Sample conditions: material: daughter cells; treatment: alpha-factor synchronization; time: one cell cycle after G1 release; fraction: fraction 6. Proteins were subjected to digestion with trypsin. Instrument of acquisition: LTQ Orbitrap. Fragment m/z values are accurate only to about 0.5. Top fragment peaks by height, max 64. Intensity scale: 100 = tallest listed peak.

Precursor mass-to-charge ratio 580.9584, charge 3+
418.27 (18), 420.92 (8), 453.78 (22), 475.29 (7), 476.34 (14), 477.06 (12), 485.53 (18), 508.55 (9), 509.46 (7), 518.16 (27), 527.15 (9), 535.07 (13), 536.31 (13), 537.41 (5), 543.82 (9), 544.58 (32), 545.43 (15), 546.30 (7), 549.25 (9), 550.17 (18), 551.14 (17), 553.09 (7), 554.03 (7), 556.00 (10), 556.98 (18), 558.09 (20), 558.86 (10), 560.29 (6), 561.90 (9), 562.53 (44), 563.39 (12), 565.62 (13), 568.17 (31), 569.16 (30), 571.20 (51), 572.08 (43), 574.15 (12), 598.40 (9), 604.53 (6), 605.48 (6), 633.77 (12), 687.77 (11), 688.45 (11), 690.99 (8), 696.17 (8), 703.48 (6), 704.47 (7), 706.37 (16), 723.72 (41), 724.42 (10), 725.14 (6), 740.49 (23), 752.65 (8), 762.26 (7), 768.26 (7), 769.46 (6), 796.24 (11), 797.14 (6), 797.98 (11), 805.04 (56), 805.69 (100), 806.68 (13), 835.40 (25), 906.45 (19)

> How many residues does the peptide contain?
15 residues.

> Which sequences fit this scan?
KHVDELLAEC(+57.02)ANVDK
Est. probability: 99%
Competing matches: n/a

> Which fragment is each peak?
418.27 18 y7²⁺ or b7²⁺
420.92 8 unknown
453.78 22 y8²⁺ or b8²⁺
475.29 7 y4
476.34 14 unknown
477.06 12 unknown
485.53 18 unknown
508.55 9 unknown
509.46 7 unknown
518.16 27 unknown
527.15 9 unknown
535.07 13 unknown
536.31 13 unknown
537.41 5 unknown
543.82 9 unknown
544.58 32 unknown
545.43 15 unknown
546.30 7 unknown
549.25 9 unknown
550.17 18 unknown
551.14 17 unknown
553.09 7 unknown
554.03 7 unknown
556.00 10 unknown
556.98 18 unknown
558.09 20 unknown
558.86 10 unknown
560.29 6 unknown
561.90 9 unknown
562.53 44 unknown
563.39 12 unknown
565.62 13 unknown
568.17 31 unknown
569.16 30 unknown
571.20 51 unknown
572.08 43 unknown
574.15 12 unknown
598.40 9 b10²⁺
604.53 6 unknown
605.48 6 unknown
633.77 12 b11²⁺
687.77 11 unknown
688.45 11 unknown
690.99 8 b12²⁺
696.17 8 unknown
703.48 6 unknown
704.47 7 b6-H2O
706.37 16 y6
723.72 41 unknown
724.42 10 unknown
725.14 6 unknown
740.49 23 b13²⁺
752.65 8 unknown
762.26 7 unknown
768.26 7 unknown
769.46 6 unknown
796.24 11 unknown
797.14 6 unknown
797.98 11 b14²⁺ or y14-H2O²⁺
805.04 56 unknown
805.69 100 unknown
806.68 13 unknown
835.40 25 y7 or b7
906.45 19 y8 or b8

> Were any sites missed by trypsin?
1 altogether: after K1.

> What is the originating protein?
Flavohemoprotein (YHB1, P39676), residues 319 to 333.

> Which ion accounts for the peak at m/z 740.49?
What appears at m/z 740.49 is b13²⁺, namely the first 13 residues (KHVDELLAECANV), charge 2+.